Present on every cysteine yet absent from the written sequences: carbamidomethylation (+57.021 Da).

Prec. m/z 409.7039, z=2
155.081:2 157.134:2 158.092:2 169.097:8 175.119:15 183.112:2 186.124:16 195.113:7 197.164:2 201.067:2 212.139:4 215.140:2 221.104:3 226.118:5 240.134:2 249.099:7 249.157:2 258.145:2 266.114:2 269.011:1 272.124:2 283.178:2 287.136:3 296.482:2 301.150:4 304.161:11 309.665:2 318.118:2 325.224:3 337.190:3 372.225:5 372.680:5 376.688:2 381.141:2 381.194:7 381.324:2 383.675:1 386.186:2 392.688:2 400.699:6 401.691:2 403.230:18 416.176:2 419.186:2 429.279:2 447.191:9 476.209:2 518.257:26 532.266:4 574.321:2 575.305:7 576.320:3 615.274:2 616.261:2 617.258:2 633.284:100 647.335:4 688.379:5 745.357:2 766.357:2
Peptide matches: {"GKDDVER": 0.99}
Elemental formula: C32H55N11O14; Calculated monoisotopic mass: 817.3930 Da; Precursor error: +0.3 ppm; Explained intensity: 65%; Protein: Elongation factor Tu (tufA, O66429); Location: 293-299; Organism: Aquifex aeolicus; Cleavage: one end was not made by the enzyme; Stretches of unproven order: none
Fragment annotation: y5 at 633.284, y4 at 518.257, y3 at 403.230, b2 at 186.124, y1 at 175.119, y2 at 304.161, b2-NH3 at 169.097, y6++ at 381.194, precursor-H2O++ at 400.699, y6-NH3++ at 372.680, b3 at 301.150, y2-NH3 at 287.136, y5-H2O at 615.274, y1-NH3 at 158.092, b4 at 416.176, y5-NH3 at 616.261

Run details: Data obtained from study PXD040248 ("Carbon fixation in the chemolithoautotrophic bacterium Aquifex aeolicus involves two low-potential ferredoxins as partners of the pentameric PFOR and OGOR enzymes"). Sample organism: Aquifex aeolicus. Experimental condition: strain: VF5; material: cells; medium: SME mineral medium with H2/CO2 and thiosulfate; time: late exponential phase; extract: soluble fraction. The proteins underwent trypsin digestion. MS2 spectra: HCD, acquired on Q Exactive.